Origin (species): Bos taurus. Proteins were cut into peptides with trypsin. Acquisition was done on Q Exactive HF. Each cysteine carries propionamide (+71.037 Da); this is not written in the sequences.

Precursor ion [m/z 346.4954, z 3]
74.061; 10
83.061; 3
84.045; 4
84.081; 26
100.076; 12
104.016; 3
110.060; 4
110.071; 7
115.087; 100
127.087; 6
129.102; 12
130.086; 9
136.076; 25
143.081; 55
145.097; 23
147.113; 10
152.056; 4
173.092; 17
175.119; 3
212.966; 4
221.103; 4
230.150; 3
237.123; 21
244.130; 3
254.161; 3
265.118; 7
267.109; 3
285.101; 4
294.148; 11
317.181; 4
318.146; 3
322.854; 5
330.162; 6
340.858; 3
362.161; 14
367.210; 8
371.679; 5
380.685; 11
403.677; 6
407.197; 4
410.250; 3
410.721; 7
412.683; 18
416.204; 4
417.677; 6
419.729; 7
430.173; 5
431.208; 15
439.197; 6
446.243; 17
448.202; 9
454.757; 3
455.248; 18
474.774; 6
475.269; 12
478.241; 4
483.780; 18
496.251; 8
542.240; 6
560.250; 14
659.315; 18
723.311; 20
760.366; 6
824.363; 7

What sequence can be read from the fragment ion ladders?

Neutral mass 1036.464 Da (precursor m/z 346.4954, 3+).

In the y series, reading runs from the C-terminus and begins at water plus a proton (19.018):
y1 147.113: +128.095 = K
y2 294.148: +147.035 = M(+15.99)
y3 431.208: +137.060 = H
y4 560.250: +129.042 = E
y5 723.311: +163.061 = Y
y6 824.363: +101.052 = T
Step from the last y ion to MH+: 213.11 = maybe G + R, or N + V; order not shown

From these steps alone: [213.11 Da]TYEHM(ox)K.

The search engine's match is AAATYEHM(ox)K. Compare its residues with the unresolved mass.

- AAA: calculated 213.111, observed 213.11
Total: 1036.465 Da calculated, 1036.464 Da from the precursor.

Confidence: very strong, 99%
Assignments: 74.061 -> y1++, 84.045 -> E-H2O immonium, 84.081 -> K-NH3 immonium, 110.071 -> H immonium, 115.087 -> a2, 129.102 -> y1-H2O, 130.086 -> y1-NH3, 136.076 -> Y immonium, 143.081 -> b2, 145.097 -> internal AT-CO, 147.113 -> y1, 173.092 -> internal AT, 230.150 -> y2-CH4SO, 237.123 -> internal TY-CO, 244.130 -> internal AAT, 265.118 -> internal TY, 267.109 -> internal EH, 285.101 -> internal HM(ox), 294.148 -> y2, 330.162 -> y5-CH4SO++, 362.161 -> y5++, 367.210 -> y3-CH4SO, 380.685 -> y6-CH4SO++, 403.677 -> y6-H2O++, 412.683 -> y6++, 416.204 -> y7-CH4SO++, 430.173 -> internal YEH, 431.208 -> y3, 439.197 -> y7-H2O++, 448.202 -> y7++, 496.251 -> y4-CH4SO, 542.240 -> y4-H2O, 560.250 -> y4, 659.315 -> y5-CH4SO, 723.311 -> y5, 760.366 -> y6-CH4SO, 824.363 -> y6